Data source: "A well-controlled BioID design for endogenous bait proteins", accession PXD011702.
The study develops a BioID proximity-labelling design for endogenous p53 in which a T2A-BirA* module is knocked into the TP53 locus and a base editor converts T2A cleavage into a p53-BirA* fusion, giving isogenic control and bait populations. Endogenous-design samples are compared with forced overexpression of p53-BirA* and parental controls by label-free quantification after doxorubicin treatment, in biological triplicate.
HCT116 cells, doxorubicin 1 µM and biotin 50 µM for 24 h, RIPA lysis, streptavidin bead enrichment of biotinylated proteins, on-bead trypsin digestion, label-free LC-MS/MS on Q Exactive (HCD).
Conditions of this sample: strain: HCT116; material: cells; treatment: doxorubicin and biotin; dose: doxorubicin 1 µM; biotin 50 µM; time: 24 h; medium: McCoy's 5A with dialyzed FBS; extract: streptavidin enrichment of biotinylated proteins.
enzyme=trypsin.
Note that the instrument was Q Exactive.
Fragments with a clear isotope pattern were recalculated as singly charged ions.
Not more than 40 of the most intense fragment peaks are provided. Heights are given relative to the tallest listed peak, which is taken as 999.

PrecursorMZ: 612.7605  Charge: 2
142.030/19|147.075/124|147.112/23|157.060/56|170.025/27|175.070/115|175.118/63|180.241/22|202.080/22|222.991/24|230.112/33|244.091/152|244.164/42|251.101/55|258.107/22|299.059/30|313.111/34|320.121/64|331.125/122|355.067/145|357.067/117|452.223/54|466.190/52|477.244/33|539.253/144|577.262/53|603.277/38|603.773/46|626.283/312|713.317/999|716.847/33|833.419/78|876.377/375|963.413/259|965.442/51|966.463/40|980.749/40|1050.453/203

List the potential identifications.
1) SSSSYSSSGYGR [secure]

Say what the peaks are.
[(147.075, "a2"), (157.060, "b2-H2O"), (175.070, "b2"), (175.118, "y1"), (244.091, "b3-H2O"), (251.101, "internal SY"), (331.125, "b4-H2O"), (452.223, "y4"), (539.253, "y5"), (626.283, "y6"), (713.317, "y7"), (876.377, "y8"), (963.413, "y9"), (1050.453, "y10")]

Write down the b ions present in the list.
b2.

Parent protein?
Plectin (PLEC, Q15149), residues 4655 to 4666.

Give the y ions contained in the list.
y1, y4, y5, y6, y7, y8, y9 and y10.